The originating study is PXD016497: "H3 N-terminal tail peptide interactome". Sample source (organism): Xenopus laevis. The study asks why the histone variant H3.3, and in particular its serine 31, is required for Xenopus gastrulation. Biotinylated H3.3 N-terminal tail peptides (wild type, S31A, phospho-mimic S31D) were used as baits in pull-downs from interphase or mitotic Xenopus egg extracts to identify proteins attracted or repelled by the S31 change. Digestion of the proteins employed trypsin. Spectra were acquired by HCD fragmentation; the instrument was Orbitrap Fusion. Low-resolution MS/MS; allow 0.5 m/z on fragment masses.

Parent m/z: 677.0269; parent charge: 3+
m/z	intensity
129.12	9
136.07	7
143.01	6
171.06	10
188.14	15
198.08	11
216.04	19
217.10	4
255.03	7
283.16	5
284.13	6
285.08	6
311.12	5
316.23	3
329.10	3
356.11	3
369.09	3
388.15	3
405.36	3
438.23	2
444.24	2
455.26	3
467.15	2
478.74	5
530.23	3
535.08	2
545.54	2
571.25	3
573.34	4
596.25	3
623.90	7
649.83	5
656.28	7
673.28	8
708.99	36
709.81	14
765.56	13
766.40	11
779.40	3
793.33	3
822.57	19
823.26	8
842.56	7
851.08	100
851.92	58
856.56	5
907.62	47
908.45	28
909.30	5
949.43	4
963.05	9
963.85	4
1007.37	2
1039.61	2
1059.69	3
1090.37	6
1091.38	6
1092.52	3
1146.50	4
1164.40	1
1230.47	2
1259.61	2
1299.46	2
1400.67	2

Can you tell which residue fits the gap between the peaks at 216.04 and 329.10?
Gap: 113.06 | Match: leucine or isoleucine (L/I) | Residue mass: 113.08

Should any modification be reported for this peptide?
Modifications to report: none.

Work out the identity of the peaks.
823.26: y7 | 1090.37: y10 +PGL | 623.90: y11++ +R | 673.28: y12++ +V | 708.99: y13++ +A | 765.56: y14++ +I | 822.57: y15++ +N | 851.08: y16++ +G | 907.62: y17++ +I | 216.04: b2 +NT | 329.10: b3 +I | 255.03: y2-NH3 | 198.08: b2-H2O | 311.12: b3-H2O | 369.09: b4-NH3 | 596.25: b6-NH3 | 188.14: a2 | 136.07: imm Y

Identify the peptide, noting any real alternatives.
NTIGNIAVRPGLEGYAMPR - 0.99

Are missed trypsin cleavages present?
Count: 0.

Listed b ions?
b2 and b3.

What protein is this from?
DNA replication licensing factor mcm5-A (mcm5-a, P55862), residues 178 to 196 (shared; other genes: 1).

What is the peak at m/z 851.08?
The identity of the m/z 851.08 peak is y16++: the last 16 residues (GNIAVRPGLEGYAMPR), charge 2+.